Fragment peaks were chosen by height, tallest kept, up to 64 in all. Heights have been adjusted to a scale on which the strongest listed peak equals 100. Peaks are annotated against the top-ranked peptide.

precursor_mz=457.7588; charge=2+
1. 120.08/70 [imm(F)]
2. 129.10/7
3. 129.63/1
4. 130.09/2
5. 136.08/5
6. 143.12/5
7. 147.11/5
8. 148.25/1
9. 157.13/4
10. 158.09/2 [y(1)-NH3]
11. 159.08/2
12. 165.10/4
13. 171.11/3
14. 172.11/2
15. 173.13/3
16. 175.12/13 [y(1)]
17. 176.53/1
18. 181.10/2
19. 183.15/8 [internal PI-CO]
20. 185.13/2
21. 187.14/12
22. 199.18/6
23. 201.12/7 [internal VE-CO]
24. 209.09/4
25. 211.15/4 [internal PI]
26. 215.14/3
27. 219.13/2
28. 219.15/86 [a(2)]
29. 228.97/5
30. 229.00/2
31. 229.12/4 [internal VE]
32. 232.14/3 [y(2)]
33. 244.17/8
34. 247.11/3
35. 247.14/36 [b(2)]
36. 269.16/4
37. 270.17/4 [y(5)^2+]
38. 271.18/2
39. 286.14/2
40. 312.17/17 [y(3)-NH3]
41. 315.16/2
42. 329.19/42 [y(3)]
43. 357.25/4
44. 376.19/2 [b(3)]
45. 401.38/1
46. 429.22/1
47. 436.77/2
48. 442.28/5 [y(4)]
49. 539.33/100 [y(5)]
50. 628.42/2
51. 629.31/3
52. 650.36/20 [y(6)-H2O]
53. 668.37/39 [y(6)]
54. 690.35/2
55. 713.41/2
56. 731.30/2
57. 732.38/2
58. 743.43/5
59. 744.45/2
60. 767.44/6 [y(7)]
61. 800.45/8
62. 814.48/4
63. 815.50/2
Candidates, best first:
#1 FVEPIPGR (confidence 0.99)
Modifications: none | Elemental formula: C43H67N11O11 | Precursor mass error: +1.0 ppm | Bond coverage: 7 of 7 | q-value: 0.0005 | Neutral mass: 913.503 Da

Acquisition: Sample details: organism: Metallosphaera javensis and Candidatus Micrarchaeota ARM-1; material: whole cells; treatment: co-culture with symbiont ARM-1. Proteins were digested with trypsin. The fragmentation method was HCD, and the measurements were made on Orbitrap Exploris 480.